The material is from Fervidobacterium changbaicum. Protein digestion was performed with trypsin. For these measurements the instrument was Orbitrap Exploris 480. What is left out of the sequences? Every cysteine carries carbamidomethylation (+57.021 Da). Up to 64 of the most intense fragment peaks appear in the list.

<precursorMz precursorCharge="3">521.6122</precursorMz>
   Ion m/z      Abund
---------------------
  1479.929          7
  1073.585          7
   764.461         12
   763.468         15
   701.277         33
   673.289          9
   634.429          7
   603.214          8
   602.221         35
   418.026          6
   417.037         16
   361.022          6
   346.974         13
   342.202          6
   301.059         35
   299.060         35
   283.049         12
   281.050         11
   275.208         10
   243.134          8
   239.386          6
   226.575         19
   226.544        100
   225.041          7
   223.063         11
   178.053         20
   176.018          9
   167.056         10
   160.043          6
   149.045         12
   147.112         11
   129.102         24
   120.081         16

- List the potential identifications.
  HYADDVVELFVKK (0.99)

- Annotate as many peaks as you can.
  - y1, 147.112
- y2, 275.208
- y5, 634.429
- y6, 763.468
- b5, 602.221
- y1-H2O, 129.102
- int(VEL), 342.202
- imm(F), 120.081

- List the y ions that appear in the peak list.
  y1, y2, y5 and y6.